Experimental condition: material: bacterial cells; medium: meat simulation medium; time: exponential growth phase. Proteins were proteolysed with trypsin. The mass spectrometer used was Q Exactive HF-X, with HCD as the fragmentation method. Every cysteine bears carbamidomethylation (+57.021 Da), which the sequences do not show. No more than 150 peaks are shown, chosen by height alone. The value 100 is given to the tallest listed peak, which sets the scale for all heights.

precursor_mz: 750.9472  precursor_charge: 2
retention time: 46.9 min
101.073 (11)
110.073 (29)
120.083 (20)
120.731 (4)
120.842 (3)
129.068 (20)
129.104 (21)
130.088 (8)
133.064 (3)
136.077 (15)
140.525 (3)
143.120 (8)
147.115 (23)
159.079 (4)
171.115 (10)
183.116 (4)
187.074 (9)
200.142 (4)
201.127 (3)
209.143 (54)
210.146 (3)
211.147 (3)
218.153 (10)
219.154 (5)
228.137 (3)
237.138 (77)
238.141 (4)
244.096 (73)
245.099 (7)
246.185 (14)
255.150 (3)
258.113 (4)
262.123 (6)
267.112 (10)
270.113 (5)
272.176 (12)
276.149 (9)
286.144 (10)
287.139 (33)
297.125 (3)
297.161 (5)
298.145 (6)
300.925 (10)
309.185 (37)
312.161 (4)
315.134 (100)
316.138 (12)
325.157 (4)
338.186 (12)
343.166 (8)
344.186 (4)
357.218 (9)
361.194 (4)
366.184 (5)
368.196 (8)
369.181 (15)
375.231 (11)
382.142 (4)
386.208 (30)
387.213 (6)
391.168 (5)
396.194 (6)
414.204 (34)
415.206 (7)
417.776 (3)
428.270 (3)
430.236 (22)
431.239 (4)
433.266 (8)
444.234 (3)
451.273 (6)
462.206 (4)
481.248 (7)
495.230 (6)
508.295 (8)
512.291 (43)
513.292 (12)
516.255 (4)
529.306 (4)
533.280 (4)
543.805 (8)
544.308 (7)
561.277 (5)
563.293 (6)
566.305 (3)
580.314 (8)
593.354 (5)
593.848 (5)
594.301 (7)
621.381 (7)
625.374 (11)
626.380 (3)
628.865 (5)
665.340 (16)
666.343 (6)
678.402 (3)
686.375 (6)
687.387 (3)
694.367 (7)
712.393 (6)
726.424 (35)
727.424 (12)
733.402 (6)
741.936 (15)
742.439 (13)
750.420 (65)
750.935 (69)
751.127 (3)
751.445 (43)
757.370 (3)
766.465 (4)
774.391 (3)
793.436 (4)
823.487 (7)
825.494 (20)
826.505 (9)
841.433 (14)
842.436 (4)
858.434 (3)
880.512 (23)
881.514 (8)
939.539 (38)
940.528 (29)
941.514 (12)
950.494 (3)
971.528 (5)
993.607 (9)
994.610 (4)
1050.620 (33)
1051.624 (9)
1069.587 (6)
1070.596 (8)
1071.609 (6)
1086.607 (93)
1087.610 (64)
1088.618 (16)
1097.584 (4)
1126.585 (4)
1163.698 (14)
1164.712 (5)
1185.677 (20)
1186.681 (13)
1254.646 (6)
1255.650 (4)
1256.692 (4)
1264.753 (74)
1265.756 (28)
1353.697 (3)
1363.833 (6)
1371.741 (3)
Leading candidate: HVTIGLGGPLQGVPR
Posterior probability: 0.99
Modifications: none; Theoretical neutral mass: 1499.8572 Da; Share of listed intensity explained: 24%; Cleavages seen: 10 of 14; Protein match: Formate--tetrahydrofolate ligase (fhs, A0AAW9K735); Precursor neutral mass: 1499.880 Da
Fragment assignments:
ion	m/z
Imm-Q	101.07
Imm-H	110.07
a2	209.14
a2 isotope	210.15
internal-GLG	228.14
b2	237.14
b2 isotope	238.14
y2-NH3	255.15
y2	272.18
b3	338.19
y4	428.27
b4-H2O	433.27
b4	451.27
b5	508.30
b6	621.38
b7	678.40
p-H2O++	741.94
p-H2O++ isotope	742.44
y7	766.47
y8	823.49
y9	880.51
y9 isotope	881.51
y10	993.61
y10 isotope	994.61
y11	1050.62
y11 isotope	1051.62
y12	1163.70
y13	1264.75
y13 isotope	1265.76
y14	1363.83
Likely interfering peptide: GADAVFNVTIHEVK/2 at m/z 750.41, with b2 129.07, y1 147.12, b3 244.10, y2 246.19, b4 315.13, y3 375.23, b5 414.20, y4 512.29, b6 561.28, y5 625.37, y6 726.42, b8 774.39, y7 825.49, y8 939.54, y9 1086.61, y10 1185.68, b13 1353.70, y12 1371.74